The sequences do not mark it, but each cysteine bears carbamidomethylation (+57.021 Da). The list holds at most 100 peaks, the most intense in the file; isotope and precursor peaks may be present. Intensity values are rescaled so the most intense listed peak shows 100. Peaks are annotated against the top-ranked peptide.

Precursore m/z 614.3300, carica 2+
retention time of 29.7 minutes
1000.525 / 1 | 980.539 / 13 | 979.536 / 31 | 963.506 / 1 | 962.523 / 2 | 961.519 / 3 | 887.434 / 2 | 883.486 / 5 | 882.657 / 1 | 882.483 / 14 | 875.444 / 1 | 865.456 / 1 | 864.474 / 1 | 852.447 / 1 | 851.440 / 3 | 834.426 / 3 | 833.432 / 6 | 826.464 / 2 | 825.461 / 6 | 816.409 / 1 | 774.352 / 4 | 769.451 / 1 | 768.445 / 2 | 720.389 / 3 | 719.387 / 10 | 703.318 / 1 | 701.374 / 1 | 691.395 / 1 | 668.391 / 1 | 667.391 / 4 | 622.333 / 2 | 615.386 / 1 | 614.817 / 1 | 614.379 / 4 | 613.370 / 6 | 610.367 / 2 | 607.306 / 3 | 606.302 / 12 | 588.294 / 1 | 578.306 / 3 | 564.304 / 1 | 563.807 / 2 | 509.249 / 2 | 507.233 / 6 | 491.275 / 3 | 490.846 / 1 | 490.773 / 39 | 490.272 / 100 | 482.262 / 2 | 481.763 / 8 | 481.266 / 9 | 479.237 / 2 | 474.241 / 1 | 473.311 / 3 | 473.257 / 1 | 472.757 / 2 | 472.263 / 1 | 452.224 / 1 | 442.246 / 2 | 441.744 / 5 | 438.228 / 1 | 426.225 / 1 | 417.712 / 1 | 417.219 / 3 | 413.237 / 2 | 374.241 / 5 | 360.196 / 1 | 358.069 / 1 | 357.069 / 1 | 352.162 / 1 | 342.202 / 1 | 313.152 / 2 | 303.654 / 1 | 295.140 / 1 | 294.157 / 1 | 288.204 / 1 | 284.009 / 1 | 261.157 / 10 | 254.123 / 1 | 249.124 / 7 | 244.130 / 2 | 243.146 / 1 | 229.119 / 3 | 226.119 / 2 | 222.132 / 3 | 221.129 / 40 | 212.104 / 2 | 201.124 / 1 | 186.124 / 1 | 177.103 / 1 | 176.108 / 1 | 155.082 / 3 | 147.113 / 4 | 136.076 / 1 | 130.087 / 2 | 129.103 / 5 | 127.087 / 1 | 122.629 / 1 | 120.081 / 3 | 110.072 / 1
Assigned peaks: y1 +K 147.113, y2 +N 261.157, y3 +I 374.241, y4 +V 473.311, y5 +H 610.367, y6 +G 667.391, y7 +T 768.445, y8 +G 825.461, y8 2+ 413.237, y9 +G 882.483, y9 2+ 441.744, y10 +P 979.536, y10 2+ 490.272, y11 2+ +F 563.807, b2 +TF 249.124, y1-H2O 129.103, y1-NH3 130.087, y2-H2O 243.146, y2-NH3 244.130, y9-H2O 864.474, y9-NH3 865.456, y10-H2O 961.519, y10-H2O 2+ 481.266, a2 221.129, int. PG-CO 127.087, int. PG 155.082, int. PGG 212.104, int. GHV 294.157, int. PGGT 313.152, int. PGGTGH 507.233, imm H 110.072, imm F 120.081, a2 isotope 222.132, y9 2+ isotope 442.246, y10-H2O 2+ isotope 481.763, y10-H2O 2+ 2nd isotope 482.262, y10 2+ isotope 490.773, y10 2+ 2nd isotope 491.275, y11 2+ isotope 564.304, y6 isotope 668.391, y7 isotope 769.451, y8 isotope 826.464, y9 isotope 883.486, y10-H2O isotope 962.523, y10 isotope 980.539
Matches:
- TFPGGTGHVINK - near certain
Mods: none | Molecular formula: C55H86N16O16 | Calculated monoisotopic mass: 1226.6408 Da | Matched intensity: 78% | Bonds covered: 11 of 11 | Protein: Polypeptide N-acetylgalactosaminyltransferase 13 (GALNT13, Q8IUC8) | Location: 352-363 | Neutral mass: 1226.645 Da

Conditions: Taxon: Homo sapiens. Method used for fragmentation: HCD.